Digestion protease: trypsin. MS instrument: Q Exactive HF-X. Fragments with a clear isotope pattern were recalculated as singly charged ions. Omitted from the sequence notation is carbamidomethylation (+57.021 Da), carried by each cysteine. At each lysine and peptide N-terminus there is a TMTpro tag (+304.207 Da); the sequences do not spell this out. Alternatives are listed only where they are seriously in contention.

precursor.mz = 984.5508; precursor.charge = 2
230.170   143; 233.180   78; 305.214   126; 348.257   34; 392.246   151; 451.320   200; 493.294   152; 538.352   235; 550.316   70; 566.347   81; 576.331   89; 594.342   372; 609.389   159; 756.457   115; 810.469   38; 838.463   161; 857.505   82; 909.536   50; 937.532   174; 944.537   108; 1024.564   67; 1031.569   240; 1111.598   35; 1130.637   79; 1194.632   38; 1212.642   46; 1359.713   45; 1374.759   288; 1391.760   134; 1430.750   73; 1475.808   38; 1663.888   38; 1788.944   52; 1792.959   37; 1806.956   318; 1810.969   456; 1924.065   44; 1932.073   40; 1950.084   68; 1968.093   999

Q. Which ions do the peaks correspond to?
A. 451.320 [y1], 538.352 [y2], 609.389 [y3], 756.457 [y4], 857.505 [y5], 944.537 [y6], 1031.569 [y7], 1130.637 [y8], 1374.759 [y10], 1475.808 [y11], 392.246 [b1], 493.294 [b2], 594.342 [b3], 838.463 [b5], 937.532 [b6], 1024.564 [b7], 1111.598 [b8], 1212.642 [b9], 1359.713 [b10], 1430.750 [b11], 576.331 [b3-H2O], 1194.632 [b9-H2O], 566.347 [a3], 810.469 [a5], 909.536 [a6], 1968.093 [precursor], 305.214 [tag ion]

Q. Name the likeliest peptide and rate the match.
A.
#1 STTPFVSSTFASK, 99%

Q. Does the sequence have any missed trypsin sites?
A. Count: 0.

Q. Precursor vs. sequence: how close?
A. The m/z should be 984.5503 in theory, so the error is +0.5 ppm.

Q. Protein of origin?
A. Phosphatidylinositol-binding clathrin assembly protein-like isoform X1 (LOC103049978, A0A9F2QYZ2), residues 398 to 410.

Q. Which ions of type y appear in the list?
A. y1, y2, y3, y4, y5, y6, y7, y8, y10 and y11.